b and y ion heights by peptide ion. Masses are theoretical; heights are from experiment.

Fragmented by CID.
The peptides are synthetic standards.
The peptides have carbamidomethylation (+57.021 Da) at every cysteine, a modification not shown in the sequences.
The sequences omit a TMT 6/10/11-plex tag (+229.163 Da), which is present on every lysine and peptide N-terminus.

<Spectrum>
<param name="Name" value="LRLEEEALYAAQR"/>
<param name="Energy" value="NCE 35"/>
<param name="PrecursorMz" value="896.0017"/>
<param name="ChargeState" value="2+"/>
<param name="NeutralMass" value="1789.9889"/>
<masses>343.254 374.215 445.252 499.355 500.287 525.764 535.806 590.286 592.348 608.315 612.439 646.828 673.880 709.398 721.399 724.878 741.482 744.917 792.436 808.946 870.525 921.479 999.567 1050.521 1070.604 1179.564 1183.688 1292.648 1346.752 1417.789 1448.749 1488.826 1616.885</masses>
<heights>382 59 103 220 73 73 44 44 220 103 59 29 543 676 118 176 852 309 999 720 558 617 691 881 176 264 264 485 382 206 338 191 720</heights>
<label>"b(1)" "y(3)" "y(4)" "b(2)" "b(6)++" "y(9)++" "b(7)++" "y(10)++" "b(8)++" "y(5)" "b(3)" "y(11)++" "b(9)++" "b(10)++" "y(6)" "y(12)++" "b(4)" "b(11)++" "y(7)" "b(12)++" "b(5)" "y(8)" "b(6)" "y(9)" "b(7)" "y(10)" "b(8)" "y(11)" "b(9)" "b(10)" "y(12)" "b(11)" "b(12)"</label>
</Spectrum>

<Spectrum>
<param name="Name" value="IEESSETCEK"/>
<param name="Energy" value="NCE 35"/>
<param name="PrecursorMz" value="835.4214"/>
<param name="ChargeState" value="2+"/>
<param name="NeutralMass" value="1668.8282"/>
<masses>343.254 376.276 472.297 491.739 505.318 599.777 601.339 664.298 665.349 688.371 766.397 775.404 895.439 904.446 982.471 1005.494 1069.503 1165.524 1198.546 1294.567 1327.589</masses>
<heights>422 999 843 22 333 22 777 111 422 422 932 266 355 621 355 200 999 266 799 621 955</heights>
<label>"b(1)" "y(1)" "b(2)" "y(6)++" "y(2)" "y(8)++" "b(3)" "y(9)++" "y(3)" "b(4)" "y(4)" "b(5)" "y(5)" "b(6)" "y(6)" "b(7)" "y(7)" "b(8)" "y(8)" "b(9)" "y(9)"</label>
</Spectrum>

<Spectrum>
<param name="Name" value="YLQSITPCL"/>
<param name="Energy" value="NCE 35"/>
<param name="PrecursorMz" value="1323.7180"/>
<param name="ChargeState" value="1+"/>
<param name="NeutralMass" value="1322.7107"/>
<masses>389.185 393.234 506.318 634.376 721.408 818.408 834.492 935.540 1192.623</masses>
<heights>20 60 150 290 390 30 490 999 30</heights>
<label>"y(3)" "b(1)" "b(2)" "b(3)" "b(4)" "y(7)" "b(5)" "b(6)" "b(8)"</label>
</Spectrum>

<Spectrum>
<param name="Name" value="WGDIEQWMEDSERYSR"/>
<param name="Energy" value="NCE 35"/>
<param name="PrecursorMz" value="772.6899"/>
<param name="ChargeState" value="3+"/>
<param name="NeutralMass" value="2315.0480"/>
<masses>262.151 291.161 355.683 399.199 416.250 425.214 456.712 473.271 521.233 581.315 586.754 588.298 679.793 701.382 710.358 743.823 797.390 808.344 830.425 864.886 912.417 922.399 946.428 950.910 958.483 1027.959 1041.460 1071.475 1144.562 1172.500 1275.603 1404.646 1519.672 1735.747</masses>
<heights>20 130 20 509 70 100 130 40 30 30 40 609 50 180 40 350 160 40 300 999 40 50 100 260 370 40 20 210 70 20 20 40 140 30</heights>
<label>"y(2)" "y(4)++" "y(5)++" "y(6)++" "b(1)" "y(3)" "y(7)++" "b(2)" "y(8)++" "y(4)" "y(9)++" "b(3)" "y(10)++" "b(4)" "y(5)" "y(11)++" "y(6)" "y(12)++" "b(5)" "y(13)++" "y(7)" "y(14)++" "b(13)++" "y(15)++" "b(6)" "b(14)++" "y(8)" "b(15)++" "b(7)" "y(9)" "b(8)" "b(9)" "b(10)" "b(12)"</label>
</Spectrum>

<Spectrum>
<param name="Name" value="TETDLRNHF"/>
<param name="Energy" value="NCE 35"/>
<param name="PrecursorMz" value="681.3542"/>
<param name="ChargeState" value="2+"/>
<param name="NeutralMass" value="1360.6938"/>
<masses>287.148 303.145 331.218 401.204 417.188 451.728 460.260 473.264 516.249 530.285 561.308 573.289 598.815 676.335 686.373 789.419 801.400 902.448 945.520 1031.490 1059.563</masses>
<heights>30 50 70 10 50 20 210 90 130 110 90 30 679 629 999 40 30 100 40 50 20</heights>
<label>"y(4)++" "y(2)" "b(1)" "y(6)++" "y(3)" "y(7)++" "b(2)" "b(6)++" "y(8)++" "b(7)++" "b(3)" "y(4)" "b(8)++" "b(4)" "y(5)" "b(5)" "y(6)" "y(7)" "b(6)" "y(8)" "b(7)"</label>
</Spectrum>

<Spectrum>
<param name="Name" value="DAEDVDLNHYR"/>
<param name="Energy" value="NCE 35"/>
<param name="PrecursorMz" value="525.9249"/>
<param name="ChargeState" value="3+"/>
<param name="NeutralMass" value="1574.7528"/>
<masses>175.119 238.124 295.146 338.182 345.197 351.688 409.201 416.234 458.735 475.241 516.249 545.277 580.770 589.284 616.289 619.796 660.304 701.328 702.368 759.372 817.395 874.399 916.464 987.483 1101.526</masses>
<heights>70 80 80 240 30 390 200 50 669 240 200 160 40 440 50 200 999 160 150 150 250 440 10 30 50</heights>
<label>"y(1)" "y(3)++" "y(4)++" "y(2)" "b(1)" "y(5)++" "y(6)++" "b(2)" "y(7)++" "y(3)" "y(8)++" "b(3)" "y(9)++" "y(4)" "y(10)++" "b(9)++" "b(4)" "b(10)++" "y(5)" "b(5)" "y(6)" "b(6)" "y(7)" "b(7)" "b(8)"</label>
</Spectrum>

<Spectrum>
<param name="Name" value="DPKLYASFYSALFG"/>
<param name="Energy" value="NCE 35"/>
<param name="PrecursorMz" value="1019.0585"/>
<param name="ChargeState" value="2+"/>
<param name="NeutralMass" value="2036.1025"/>
<masses>345.197 442.250 617.366 690.900 772.432 798.437 799.508 815.948 851.466 908.008 912.592 962.462 981.542 1075.655 1125.525 1146.692 1233.724 1380.793 1543.856 1692.920</masses>
<heights>150 20 60 160 260 10 50 450 999 969 70 200 330 60 10 40 20 30 20 170</heights>
<label>"b(1)" "b(2)" "b(7)++" "b(8)++" "b(9)++" "y(12)++" "b(3)" "b(10)++" "b(11)++" "b(12)++" "b(4)" "y(9)" "b(13)++" "b(5)" "y(10)" "b(6)" "b(7)" "b(8)" "b(9)" "y(13)"</label>
</Spectrum>

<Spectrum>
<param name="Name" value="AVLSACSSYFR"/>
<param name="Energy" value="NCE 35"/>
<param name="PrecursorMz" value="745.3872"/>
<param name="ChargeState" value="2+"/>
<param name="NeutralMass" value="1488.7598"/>
<masses>301.207 322.187 330.161 400.276 410.176 485.251 489.211 513.360 545.753 572.283 595.287 600.392 659.315 671.429 819.345 831.460 890.383 918.492 977.415 1005.524 1090.499 1168.587 1189.567 1315.655</masses>
<heights>679 50 20 779 30 140 140 519 50 559 10 400 170 390 240 230 280 220 999 250 959 190 689 220</heights>
<label>"b(1)" "y(2)" "y(5)++" "b(2)" "y(6)++" "y(3)" "y(8)++" "b(3)" "y(9)++" "y(4)" "y(10)++" "b(4)" "y(5)" "b(5)" "y(6)" "b(6)" "y(7)" "b(7)" "y(8)" "b(8)" "y(9)" "b(9)" "y(10)" "b(10)"</label>
</Spectrum>

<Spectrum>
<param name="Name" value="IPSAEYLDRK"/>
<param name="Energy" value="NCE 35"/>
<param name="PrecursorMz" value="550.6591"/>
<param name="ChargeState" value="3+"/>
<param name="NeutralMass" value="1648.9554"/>
<masses>188.642 266.692 343.254 376.276 462.279 527.339 532.377 598.376 605.835 637.851 647.404 654.361 727.419 890.482 1118.593</masses>
<heights>10 220 170 70 490 10 40 30 10 30 120 999 210 40 60</heights>
<label>"y(1)++" "y(2)++" "b(1)" "y(1)" "y(5)++" "b(3)" "y(2)" "b(4)" "y(8)++" "b(9)++" "y(3)" "y(9)++" "b(5)" "b(6)" "b(8)"</label>
</Spectrum>